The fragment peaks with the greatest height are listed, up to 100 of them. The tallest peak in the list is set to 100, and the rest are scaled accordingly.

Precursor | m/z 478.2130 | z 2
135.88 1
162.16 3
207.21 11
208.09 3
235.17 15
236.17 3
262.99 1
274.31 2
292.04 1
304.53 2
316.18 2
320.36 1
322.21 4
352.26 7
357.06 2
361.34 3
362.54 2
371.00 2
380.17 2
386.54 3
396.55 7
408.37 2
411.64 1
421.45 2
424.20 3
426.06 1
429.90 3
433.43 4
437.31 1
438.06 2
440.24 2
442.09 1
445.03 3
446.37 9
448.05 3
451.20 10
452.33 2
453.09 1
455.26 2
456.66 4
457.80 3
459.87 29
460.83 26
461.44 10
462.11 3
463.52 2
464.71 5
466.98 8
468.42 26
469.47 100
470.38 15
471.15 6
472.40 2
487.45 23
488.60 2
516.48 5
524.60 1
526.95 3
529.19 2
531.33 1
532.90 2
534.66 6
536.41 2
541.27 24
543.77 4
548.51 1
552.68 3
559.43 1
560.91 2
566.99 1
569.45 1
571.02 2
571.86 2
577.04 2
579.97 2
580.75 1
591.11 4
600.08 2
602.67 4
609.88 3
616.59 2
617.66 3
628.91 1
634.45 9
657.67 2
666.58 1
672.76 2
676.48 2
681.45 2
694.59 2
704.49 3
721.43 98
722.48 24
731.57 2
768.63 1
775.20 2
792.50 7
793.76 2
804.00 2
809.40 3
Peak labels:
- 487.45: y4
- 634.45: y5
- 721.43: y6
- 235.17: b2
- 322.21: b3
- 809.40: b7
- 704.49: y6-NH3
- 451.20: b4-H2O
- 207.21: a2
- 469.47: p-H2O 2+
- 452.33: b4-H2O iso1
- 488.60: y4 iso1
- 722.48: y6 iso1
Likeliest peptide: YASM(ox)PQDK, 0.99
Theoretical neutral mass: 954.4117 Da
Precursor error: -0.2 ppm
Cleavages seen: 4 of 7
Measured neutral mass: 954.411 Da
Order taken from the database: Y1-A2, P5-D7

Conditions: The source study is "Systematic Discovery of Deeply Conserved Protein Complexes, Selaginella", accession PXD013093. Sample from Selaginella moellendorffii. Sample details: run type: fraction series; material: green tissue; extract: native protein extract, size exclusion chromatography; fraction: SEC fraction 06. The sample was digested using trypsin. Instrument for these spectra: Orbitrap Fusion Lumos. The fragment scans are low resolution (about ±0.5 m/z).